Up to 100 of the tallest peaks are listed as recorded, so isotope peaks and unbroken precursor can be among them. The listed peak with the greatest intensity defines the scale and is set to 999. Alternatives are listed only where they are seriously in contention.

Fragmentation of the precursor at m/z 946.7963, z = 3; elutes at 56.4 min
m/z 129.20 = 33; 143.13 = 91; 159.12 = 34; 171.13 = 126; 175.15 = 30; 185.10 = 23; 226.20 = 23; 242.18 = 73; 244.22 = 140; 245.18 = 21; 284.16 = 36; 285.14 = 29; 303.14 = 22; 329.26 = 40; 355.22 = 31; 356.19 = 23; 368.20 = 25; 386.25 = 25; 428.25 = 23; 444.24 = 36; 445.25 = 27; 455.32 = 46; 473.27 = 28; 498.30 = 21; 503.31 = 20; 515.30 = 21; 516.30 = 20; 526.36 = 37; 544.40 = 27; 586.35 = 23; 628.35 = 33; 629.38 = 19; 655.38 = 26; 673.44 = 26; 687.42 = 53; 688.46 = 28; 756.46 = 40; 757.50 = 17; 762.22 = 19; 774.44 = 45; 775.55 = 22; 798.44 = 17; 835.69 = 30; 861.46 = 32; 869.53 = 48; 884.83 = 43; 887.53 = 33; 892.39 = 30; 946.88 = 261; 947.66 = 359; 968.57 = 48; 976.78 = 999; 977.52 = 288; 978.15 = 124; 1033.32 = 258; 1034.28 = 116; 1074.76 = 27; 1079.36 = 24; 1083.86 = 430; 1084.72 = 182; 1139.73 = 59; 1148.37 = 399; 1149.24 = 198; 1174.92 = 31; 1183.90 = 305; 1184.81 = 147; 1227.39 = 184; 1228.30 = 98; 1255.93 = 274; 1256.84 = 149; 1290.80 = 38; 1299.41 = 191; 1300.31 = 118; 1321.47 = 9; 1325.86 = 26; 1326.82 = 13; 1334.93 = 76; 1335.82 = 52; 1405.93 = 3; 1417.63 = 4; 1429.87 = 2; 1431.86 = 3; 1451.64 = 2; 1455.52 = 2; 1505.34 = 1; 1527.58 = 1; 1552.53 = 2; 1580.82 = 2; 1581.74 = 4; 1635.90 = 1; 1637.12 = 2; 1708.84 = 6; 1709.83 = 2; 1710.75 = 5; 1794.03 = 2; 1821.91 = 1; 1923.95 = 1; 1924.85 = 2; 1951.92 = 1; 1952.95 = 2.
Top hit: GLASGSAETLPANFRVTSSMSSPSMQPK 99%
PTMs: none
Theoretical neutral mass: 2837.3688 Da
Precursor mass error: -0.6 ppm
Share of listed intensity explained: 58%
Bond coverage: 14 of 27
Species: Mus musculus
Residues whose order the peaks leave open: G1-L2, T9-L10, P11-A12, F14-S18, S19-M20, P23-Q26, P27-K28
Peak assignments: 129.20 y1-H2O | 143.13 a2 | 171.13 b2 | 226.20 y2-H2O | 242.18 b3 | 244.22 y2 | 329.26 b4 | 355.22 y3-NH3 | 368.20 b5-H2O | 386.25 b5 | 455.32 b6-H2O | 473.27 b6 | 526.36 b7-H2O | 544.40 b7 | 655.38 b8-H2O | 673.44 b8 | 687.42 y6 | 688.46 y6 13C | 835.69 y15 2+ | 861.46 y8 | 869.53 b10-H2O | 887.53 b10 | 892.39 y16 2+ | 976.78 y18 2+ | 1033.32 y19 2+ or b21 2+ | 1079.36 y10 | 1083.86 y20 2+ | 1148.37 y21 2+ | 1183.90 y22 2+ | 1227.39 y23 2+ | 1255.93 y24 2+ | 1299.41 y25 2+ | 1325.86 y26-H2O 2+ | 1334.93 y26 2+ | 1951.92 y18 | 1952.95 y18 13C

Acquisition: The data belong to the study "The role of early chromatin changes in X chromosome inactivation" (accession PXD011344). Material from Mus musculus was analysed. Recorded for this sample: strain: TX1072 female embryonic stem cell line or derived clone; material: embryonic stem cell nuclear extract; extract: anti-FLAG immunoprecipitation, on-bead digest. Digestion of the proteins employed trypsin. The instrument in this experiment was Orbitrap Fusion; ions were fragmented by HCD. Fragment masses are of low resolution, good to about 0.5 m/z.